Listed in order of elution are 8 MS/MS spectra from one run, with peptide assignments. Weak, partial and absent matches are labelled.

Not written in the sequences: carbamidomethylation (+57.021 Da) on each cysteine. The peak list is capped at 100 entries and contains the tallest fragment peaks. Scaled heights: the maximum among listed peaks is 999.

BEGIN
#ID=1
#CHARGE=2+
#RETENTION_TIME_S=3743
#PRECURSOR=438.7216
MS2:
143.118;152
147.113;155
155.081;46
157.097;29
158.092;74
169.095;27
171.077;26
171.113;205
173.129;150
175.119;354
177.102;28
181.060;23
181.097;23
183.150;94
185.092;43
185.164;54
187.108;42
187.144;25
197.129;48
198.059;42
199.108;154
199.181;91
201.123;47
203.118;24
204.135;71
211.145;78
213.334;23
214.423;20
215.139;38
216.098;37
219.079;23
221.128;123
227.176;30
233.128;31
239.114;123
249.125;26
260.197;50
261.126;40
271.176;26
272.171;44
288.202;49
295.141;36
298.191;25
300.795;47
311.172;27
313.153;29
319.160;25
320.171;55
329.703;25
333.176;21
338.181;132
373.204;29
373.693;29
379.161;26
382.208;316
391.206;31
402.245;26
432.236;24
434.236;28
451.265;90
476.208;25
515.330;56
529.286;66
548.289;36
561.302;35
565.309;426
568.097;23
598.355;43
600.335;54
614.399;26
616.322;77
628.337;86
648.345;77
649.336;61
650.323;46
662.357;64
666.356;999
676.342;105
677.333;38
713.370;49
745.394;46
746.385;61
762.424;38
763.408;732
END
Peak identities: {"175.119": "y1", "432.236": "y3", "529.286": "y4", "616.322": "y5", "713.370": "y6", "261.126": "b2", "158.092": "y1-NH3", "233.128": "a2"}
Best hit: YPSPAWR
Conf.: strong
Mods: none | Formula: C42H57N11O10 | Precursor error: -0.4 ppm | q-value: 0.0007 | Neutral mass: 875.429 Da | Residues whose order the peaks leave open: A5-W6
Likely also present: IPTNYLR, charge 2, m/z 438.75; its peaks: b2 211.145, y2 288.202, y3 451.265, y4 565.309, y5 666.356, y6 763.408

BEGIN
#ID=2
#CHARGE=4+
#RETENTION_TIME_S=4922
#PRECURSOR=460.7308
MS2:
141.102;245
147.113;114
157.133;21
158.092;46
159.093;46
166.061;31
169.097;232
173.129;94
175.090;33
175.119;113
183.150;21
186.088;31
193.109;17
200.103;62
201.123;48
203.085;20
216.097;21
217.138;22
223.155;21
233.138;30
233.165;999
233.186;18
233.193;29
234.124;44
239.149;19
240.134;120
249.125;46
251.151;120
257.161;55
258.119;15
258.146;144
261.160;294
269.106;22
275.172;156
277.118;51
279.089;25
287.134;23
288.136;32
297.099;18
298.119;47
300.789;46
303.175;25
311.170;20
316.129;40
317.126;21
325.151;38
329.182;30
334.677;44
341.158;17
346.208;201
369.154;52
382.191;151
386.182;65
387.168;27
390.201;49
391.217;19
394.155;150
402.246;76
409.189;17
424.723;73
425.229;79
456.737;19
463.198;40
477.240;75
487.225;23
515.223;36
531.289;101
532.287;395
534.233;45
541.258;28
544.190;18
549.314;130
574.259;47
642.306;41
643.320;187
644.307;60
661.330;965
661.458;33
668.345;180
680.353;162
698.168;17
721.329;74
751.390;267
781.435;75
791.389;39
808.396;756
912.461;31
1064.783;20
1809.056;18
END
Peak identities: {"175.119": "y1", "303.175": "y2", "402.246": "y3", "531.289": "y4", "668.345": "y5", "334.677": "y5^2+", "781.435": "y6", "391.217": "y6^2+", "912.461": "y7", "456.737": "y7^2+", "251.151": "b2", "382.191": "b3", "642.306": "b5", "158.092": "y1-NH3", "233.138": "b2-H2O", "223.155": "a2"}
Best hit: IHMPYTNAMIHEVQR
Conf.: strong
Mods: none | Formula: C80H126N24O22S2 | Precursor error: +1.1 ppm | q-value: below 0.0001 | Organism: Rattus norvegicus | Neutral mass: 1838.894 Da | Residues whose order the peaks leave open: I1-H2, P4-Y5, T6-A8
Likely also present: LFEWAQK, charge 2, m/z 461.25; its peaks: y1 147.113, b2 261.160, y2 275.172, y3 346.208, b3 390.201, y4 532.287, y5 661.330, y6 808.396

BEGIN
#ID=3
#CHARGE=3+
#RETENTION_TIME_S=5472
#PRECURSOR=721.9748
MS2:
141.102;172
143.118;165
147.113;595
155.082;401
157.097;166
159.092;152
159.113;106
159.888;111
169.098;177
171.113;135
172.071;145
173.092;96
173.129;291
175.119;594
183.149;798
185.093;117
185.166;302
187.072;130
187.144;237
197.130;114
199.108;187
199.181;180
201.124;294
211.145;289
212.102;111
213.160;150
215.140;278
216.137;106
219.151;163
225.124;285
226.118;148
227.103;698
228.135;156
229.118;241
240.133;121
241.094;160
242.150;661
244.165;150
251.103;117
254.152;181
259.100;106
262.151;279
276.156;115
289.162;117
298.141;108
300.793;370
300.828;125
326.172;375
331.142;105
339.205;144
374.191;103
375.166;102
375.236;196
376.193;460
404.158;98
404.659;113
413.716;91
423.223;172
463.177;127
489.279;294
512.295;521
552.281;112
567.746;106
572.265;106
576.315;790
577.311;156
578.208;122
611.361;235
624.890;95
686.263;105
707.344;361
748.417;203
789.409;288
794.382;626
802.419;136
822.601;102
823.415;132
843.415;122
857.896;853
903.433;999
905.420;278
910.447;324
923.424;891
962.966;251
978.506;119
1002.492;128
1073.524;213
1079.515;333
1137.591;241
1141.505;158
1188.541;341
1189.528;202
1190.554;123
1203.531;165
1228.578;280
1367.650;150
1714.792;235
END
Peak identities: {"175.119": "y1", "289.162": "y2", "376.193": "y3", "489.279": "y4", "576.315": "y5", "707.344": "y6", "794.382": "y7", "923.424": "y8", "1079.515": "y10", "172.071": "b2", "259.100": "b3", "905.420": "y8-H2O", "241.094": "b3-H2O", "404.158": "b4-H2O"}
Best hit: NGSYDIGM[+15.9949]ACGVESMSLSNR
Conf.: very strong
Mods: oxidation on M8 | Formula: C85H138N26O34S3 | Precursor error: -0.2 ppm | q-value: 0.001 | Organism: Rattus norvegicus | Neutral mass: 2162.903 Da | Residues whose order the peaks leave open: N1-G2, Y4-C10, G11-V12

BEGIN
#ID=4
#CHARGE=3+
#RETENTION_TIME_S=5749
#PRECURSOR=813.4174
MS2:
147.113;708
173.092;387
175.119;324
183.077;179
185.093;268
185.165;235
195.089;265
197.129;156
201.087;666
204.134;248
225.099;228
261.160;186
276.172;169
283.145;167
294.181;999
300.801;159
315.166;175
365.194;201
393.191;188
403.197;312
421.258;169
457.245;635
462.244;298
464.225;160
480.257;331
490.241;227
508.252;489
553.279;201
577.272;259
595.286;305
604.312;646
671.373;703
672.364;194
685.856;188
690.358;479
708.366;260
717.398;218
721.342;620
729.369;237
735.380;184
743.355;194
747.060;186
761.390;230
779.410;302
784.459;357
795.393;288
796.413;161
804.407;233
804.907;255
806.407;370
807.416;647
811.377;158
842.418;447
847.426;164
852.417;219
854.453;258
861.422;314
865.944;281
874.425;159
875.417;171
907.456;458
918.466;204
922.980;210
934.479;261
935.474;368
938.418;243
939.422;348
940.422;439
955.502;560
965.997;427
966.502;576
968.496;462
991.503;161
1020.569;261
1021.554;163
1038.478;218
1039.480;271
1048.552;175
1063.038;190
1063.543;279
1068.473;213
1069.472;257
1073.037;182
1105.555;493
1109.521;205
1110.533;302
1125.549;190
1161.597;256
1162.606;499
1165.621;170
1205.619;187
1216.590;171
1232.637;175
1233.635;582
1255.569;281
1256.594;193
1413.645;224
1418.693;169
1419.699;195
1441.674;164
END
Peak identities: {"147.113": "y1", "294.181": "y2", "457.245": "y3", "604.312": "y4", "717.398": "y5", "854.453": "y6", "968.496": "y7", "1105.555": "y8", "553.279": "y8^2+", "1418.693": "y11", "865.944": "y14^2+", "965.997": "y16^2+", "1063.038": "y18^2+", "201.087": "b2", "508.252": "b5", "595.286": "b6", "708.366": "b7", "779.410": "b8", "907.456": "b9", "1205.619": "b12", "861.422": "b16^2+", "991.503": "b18^2+", "1073.037": "b19^2+", "276.172": "y2-H2O", "1216.590": "y9-NH3", "183.077": "b2-H2O", "490.241": "b5-H2O", "577.272": "b6-H2O", "690.358": "b7-H2O", "761.390": "b8-H2O", "852.417": "b16-H2O^2+", "173.092": "a2", "480.257": "a5", "807.416": "precursor-H2O^3+", "195.089": "int(GH)", "225.099": "int(HS)", "261.160": "int(IF)", "365.194": "int(NHI)", "966.502": "y16^2+ M+1", "1063.543": "y18^2+ M+1", "1419.699": "y11 M+1"}
Best hit: EALGHSIAQLNAQHNHIFYFK
Conf.: weak
Competing matches: EALGHSIAQLNAQHNHLFYFK (weak)
The I/L forms fit the peaks equally well.
Neutral mass: 2437.230 Da

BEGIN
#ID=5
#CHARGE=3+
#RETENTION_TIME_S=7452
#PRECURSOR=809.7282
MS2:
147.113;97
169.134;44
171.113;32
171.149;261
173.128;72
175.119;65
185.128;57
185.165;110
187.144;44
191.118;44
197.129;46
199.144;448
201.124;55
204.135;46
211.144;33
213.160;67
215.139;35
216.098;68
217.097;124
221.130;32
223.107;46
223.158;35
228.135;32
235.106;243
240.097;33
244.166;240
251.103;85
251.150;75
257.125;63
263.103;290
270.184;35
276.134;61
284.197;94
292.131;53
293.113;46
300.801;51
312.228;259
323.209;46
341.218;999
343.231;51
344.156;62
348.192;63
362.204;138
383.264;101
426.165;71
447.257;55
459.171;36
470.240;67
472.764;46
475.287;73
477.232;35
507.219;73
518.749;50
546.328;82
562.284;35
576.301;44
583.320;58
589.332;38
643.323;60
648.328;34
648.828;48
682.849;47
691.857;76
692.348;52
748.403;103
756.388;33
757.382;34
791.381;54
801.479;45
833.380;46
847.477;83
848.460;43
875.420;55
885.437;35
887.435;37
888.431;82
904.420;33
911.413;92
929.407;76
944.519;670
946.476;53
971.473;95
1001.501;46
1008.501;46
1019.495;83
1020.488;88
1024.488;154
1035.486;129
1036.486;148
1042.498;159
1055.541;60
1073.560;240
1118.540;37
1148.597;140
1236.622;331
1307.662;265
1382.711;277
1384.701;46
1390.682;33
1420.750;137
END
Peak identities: {"147.113": "y1", "244.166": "y2", "341.218": "y3", "171.113": "y3^2+", "1148.597": "y10", "1382.711": "y12", "691.857": "y12^2+", "748.403": "y13^2+", "1001.501": "y17^2+", "263.103": "b2", "426.165": "b3", "323.209": "y3-H2O", "1073.560": "y9-H2O", "682.849": "y12-H2O^2+", "885.437": "y15-NH3^2+", "235.106": "a2", "344.156": "int(SQQ)", "507.219": "int(YSQQ)"}
Best hit: FDYSQQYIPHGYMELTIPPK
Conf.: strong
Mods: none | Formula: C114H163N25O32S | Precursor error: +0.5 ppm | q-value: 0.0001 | Organism: Rattus norvegicus | Neutral mass: 2426.163 Da | Residues whose order the peaks leave open: F1-D2, S4-Y7, P9-H10, G11-I17

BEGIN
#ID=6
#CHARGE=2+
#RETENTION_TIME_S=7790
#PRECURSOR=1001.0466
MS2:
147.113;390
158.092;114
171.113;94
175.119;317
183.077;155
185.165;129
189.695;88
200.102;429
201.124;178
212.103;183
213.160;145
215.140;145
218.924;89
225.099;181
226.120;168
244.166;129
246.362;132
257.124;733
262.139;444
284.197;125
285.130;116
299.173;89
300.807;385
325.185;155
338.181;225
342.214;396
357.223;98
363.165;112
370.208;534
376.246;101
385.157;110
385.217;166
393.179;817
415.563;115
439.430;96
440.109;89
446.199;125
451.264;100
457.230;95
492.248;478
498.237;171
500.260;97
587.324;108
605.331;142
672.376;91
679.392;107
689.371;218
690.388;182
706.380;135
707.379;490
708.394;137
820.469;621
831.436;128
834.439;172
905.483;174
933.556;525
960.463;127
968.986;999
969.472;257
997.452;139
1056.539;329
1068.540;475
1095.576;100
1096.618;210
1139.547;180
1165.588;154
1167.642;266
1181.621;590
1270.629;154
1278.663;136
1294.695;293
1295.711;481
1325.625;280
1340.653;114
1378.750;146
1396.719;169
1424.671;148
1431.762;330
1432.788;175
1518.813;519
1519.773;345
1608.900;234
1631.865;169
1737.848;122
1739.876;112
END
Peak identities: {"147.113": "y1", "262.139": "y2", "393.179": "y3", "492.248": "y4", "605.331": "y5", "706.380": "y6", "834.439": "y7", "905.483": "y8", "1068.540": "y9", "1181.621": "y10", "1294.695": "y11", "1431.762": "y12", "1631.865": "y14", "200.102": "b2", "257.124": "b3", "370.208": "b4", "707.379": "b7", "820.469": "b8", "933.556": "b9", "1096.618": "b10", "1167.642": "b11", "1295.711": "b12", "1608.900": "b15", "587.324": "y5-H2O", "183.077": "b2-NH3", "689.371": "b7-H2O", "1378.750": "b13-H2O", "342.214": "a4", "679.392": "a7", "171.113": "int(GL)", "185.165": "int(LV-CO)", "201.124": "int(IS)", "213.160": "int(LV)", "215.140": "int(TL)", "225.099": "int(SH)", "284.197": "int(GLI)", "299.173": "int(QGL)", "338.181": "int(ISH)", "363.165": "int(YAQ)", "451.264": "int(LISH)"}
Best hit: AQGLISHIIYAQTLVMDK
Conf.: very strong
Mods: none | Formula: C90H149N23O26S | Precursor error: +1.1 ppm | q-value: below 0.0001 | Organism: Rattus norvegicus | Neutral mass: 2000.079 Da | Residues whose order the peaks leave open: A1-Q2, I5-S6

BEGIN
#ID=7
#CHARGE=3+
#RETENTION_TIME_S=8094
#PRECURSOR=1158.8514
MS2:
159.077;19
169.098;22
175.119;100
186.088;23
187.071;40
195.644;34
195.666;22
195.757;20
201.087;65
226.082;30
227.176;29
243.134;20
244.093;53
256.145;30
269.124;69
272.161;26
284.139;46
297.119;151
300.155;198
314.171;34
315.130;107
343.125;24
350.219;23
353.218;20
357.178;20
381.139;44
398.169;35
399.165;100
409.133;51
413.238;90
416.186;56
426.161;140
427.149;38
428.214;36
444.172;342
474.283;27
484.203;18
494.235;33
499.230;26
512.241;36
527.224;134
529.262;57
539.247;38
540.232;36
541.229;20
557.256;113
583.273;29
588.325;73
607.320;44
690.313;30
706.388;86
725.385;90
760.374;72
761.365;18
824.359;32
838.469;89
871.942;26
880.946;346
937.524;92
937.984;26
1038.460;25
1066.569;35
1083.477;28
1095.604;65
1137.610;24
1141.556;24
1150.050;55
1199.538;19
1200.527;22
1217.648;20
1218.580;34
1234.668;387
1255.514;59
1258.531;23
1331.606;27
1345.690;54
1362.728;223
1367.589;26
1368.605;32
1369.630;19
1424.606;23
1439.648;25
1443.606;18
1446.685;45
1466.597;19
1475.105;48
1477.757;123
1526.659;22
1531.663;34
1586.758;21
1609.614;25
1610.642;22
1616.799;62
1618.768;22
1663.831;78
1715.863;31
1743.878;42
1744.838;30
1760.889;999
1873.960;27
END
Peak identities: {"175.119": "y1", "760.374": "y6", "1038.460": "y8", "1255.514": "y10", "1368.605": "y11", "1439.648": "y12", "1526.659": "y13", "1083.477": "y18^2+", "1200.527": "y20^2+", "1424.606": "y24^2+", "1475.105": "y25^2+", "1531.663": "y26^2+", "187.071": "b2", "300.155": "b3", "413.238": "b4", "1466.597": "y25-NH3^2+", "159.077": "a2", "272.161": "a3"}
Best hit: DAILLTDAFDFSDHCLNSALGCYDGHVYER
Conf.: strong
Mods: only the fixed ones | Formula: C151H220N40O51S2 | Precursor error: +0.9 ppm | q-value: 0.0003 | Organism: Rattus norvegicus | Neutral mass: 3473.532 Da | Residues whose order the peaks leave open: D1-A2, D7-D10, F11-S12, D13-N17, G21-C22, Y23-D24, G25-E29
Likely also present: ENAEIPWDQPAEVLHNWIR, charge 2, m/z 1159.07; its peaks: b2 244.093, b3 315.130, b4 444.172, y3 474.283, b5 557.256, y4 588.325, y5 725.385, y6 838.469, y9 1137.610, y10 1234.668, y11 1362.728, y12 1477.757, y13 1663.831, y14 1760.889, y15 1873.960

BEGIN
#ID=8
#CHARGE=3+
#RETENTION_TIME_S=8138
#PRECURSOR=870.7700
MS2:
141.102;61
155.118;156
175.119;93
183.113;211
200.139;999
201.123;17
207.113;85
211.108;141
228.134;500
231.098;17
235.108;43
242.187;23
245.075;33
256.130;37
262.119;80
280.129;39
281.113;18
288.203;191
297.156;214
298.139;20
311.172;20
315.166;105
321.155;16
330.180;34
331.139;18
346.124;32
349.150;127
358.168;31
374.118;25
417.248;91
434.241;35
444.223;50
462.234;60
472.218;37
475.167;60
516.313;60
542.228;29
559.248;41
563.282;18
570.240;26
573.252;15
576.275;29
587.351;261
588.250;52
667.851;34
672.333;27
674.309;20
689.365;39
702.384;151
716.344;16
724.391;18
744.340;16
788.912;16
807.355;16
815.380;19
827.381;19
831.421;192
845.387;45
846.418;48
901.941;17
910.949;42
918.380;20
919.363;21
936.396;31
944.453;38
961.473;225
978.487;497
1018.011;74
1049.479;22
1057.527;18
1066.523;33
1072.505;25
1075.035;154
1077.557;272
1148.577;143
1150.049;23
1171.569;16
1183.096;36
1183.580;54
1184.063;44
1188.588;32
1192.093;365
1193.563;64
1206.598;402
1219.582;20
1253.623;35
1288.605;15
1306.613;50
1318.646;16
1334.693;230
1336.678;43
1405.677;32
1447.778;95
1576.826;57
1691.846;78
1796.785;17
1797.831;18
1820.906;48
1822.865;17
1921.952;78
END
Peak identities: {"175.119": "y1", "288.203": "y2", "417.248": "y3", "516.313": "y4", "587.351": "y5", "702.384": "y6", "831.421": "y7", "978.487": "y8", "1077.557": "y9", "1206.598": "y10", "1334.693": "y11", "667.851": "y11^2+", "1447.778": "y12", "724.391": "y12^2+", "1576.826": "y13", "788.912": "y13^2+", "1691.846": "y14", "1820.906": "y15", "910.949": "y15^2+", "1921.952": "y16", "961.473": "y16^2+", "1018.011": "y17^2+", "1075.035": "y18^2+", "1148.577": "y19^2+", "1192.093": "y20^2+", "228.134": "b2", "315.166": "b3", "462.234": "b4", "576.275": "b5", "689.365": "b6", "1188.588": "y10-H2O", "901.941": "y15-H2O^2+", "1066.523": "y18-NH3^2+", "1183.580": "y20-NH3^2+", "211.108": "b2-NH3", "297.156": "b3-H2O", "298.139": "b3-NH3", "444.223": "b4-H2O", "559.248": "b5-NH3", "672.333": "b6-NH3", "200.139": "a2", "434.241": "a4", "183.113": "int(LS-H2O)", "201.123": "int(LS)", "207.113": "int(SF-CO)", "231.098": "int(TE)", "235.108": "int(SF)", "242.187": "int(LK)", "245.075": "int(ED)", "262.119": "int(FN)", "331.139": "int(SFN-H2O)", "346.124": "int(TED)", "349.150": "int(SFN)", "374.118": "int(EDE)", "475.167": "int(TEDE)"}
Best hit: NLSFNITEDELKEVFEDAVEIR
Conf.: very strong
Mods: none | Formula: C115H180N28O41 | Precursor error: +0.8 ppm | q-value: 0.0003 | Neutral mass: 2609.288 Da | Residues whose order the peaks leave open: N1-L2

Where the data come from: Species of origin: Rattus norvegicus. Experimental condition: strain: Sprague-Dawley; material: liver; treatment: disulfiram; dose: 100 mg/kg body weight; medium: standard diet; time: 12 weeks. The digestion used trypsin. Measured on Q Exactive (HCD).